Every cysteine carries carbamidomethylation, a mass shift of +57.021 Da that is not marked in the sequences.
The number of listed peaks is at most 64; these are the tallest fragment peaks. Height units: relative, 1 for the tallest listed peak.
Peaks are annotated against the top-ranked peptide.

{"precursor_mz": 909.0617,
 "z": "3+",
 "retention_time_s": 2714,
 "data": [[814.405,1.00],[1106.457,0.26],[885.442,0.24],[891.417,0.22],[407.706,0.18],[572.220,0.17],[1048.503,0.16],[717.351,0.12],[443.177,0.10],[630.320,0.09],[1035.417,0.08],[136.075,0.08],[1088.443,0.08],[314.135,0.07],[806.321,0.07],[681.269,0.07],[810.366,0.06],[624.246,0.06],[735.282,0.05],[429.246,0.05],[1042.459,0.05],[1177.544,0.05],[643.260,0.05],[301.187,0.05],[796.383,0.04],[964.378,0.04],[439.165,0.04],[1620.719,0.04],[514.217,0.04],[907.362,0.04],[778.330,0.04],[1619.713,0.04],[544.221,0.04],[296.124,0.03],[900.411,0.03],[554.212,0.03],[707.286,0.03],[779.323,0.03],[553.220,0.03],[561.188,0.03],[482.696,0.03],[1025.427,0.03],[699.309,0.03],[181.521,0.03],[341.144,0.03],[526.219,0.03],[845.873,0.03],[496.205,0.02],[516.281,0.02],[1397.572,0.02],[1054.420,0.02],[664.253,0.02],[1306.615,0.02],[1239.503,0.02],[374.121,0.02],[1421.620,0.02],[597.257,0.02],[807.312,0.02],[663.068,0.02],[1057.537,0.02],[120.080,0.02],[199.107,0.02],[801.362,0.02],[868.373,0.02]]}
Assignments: y3 301.187, y5 429.246, y6 516.281, y8 630.320, y9 717.351, y10 814.405, y10++ 407.706, y11 885.442, y12 1048.503, y13 1177.544, y15 1421.620, y17 1619.713, y17++ 810.366, y18++ 845.873, b3 439.165, b6 624.246, b7 681.269, b9 907.362, b10 964.378, b11 1035.417, b12 1106.457, y10-H2O 796.383, y17-H2O++ 801.362, y23-H2O++ 1042.459, b12-H2O 1088.443, int(PT) 199.107, int(PTD-H2O) 296.124, int(PTD) 314.135, int(GPEG) 341.144, int(DEE) 374.121, int(PTDE) 443.177, int(PTDEE) 572.220, int(PTDEEY) 735.282, immonium Y 136.075, y17 isotope 1620.719
Best candidate: M(ox)YQGGAGPEGAAPTDEEYAPSGGSGAGPK
Certainty: 99%
PTMs: oxidation on M1; Elemental formula: C114H169N31O45S; Matched intensity: 77%; Source protein: Mediator of RNA polymerase II transcription subunit 37c (KIW84_031828, A0A9D4XTA7); Location: 616-644; Observed mass: 2724.163 Da

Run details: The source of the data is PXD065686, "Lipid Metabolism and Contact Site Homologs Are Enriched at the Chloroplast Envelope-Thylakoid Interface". Organism: Lathyrus oleraceus. Conditions of this sample: material: chloroplast membrane fraction; extract: sucrose gradient membrane fraction, in-gel tryptic digest. Digestion enzyme: trypsin. Mass spectrometer: Orbitrap Eclipse.